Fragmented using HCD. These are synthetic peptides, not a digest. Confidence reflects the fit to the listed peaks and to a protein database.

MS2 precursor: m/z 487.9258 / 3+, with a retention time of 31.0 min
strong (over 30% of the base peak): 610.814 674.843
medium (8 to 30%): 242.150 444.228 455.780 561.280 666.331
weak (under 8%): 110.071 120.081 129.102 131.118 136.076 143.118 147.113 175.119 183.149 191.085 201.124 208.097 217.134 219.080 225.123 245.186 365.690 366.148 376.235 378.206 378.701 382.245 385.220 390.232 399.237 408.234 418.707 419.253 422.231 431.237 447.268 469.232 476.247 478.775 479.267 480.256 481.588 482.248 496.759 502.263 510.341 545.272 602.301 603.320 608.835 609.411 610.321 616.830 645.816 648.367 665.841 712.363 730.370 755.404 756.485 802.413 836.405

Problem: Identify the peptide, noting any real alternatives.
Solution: IQVERPQMTFGR
Conf.: 99%

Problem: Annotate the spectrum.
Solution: immonium F 120.081, y1 175.119, b2-17 225.123, b2 242.150, internal-VER 385.220, y7^2+ 418.707, y4 480.256, prec-17^3+ 482.248, y8^2+ 496.759, y9^2+ 561.280, y10-17^2+ 602.301, y10^2+ 610.814, y11-18^2+ 665.841, y11-17^2+ 666.331, y11^2+ 674.843, y7 836.405

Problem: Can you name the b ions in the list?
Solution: b2.

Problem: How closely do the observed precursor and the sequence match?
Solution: theoretical_mz=487.9259; error=-0.2 ppm.

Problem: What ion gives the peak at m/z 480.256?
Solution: m/z 480.256 is labelled y4, which refers to the last 4 residues (TFGR), charge 1+.

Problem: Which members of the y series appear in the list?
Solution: y1, y4, y7, y8, y9, y10 and y11.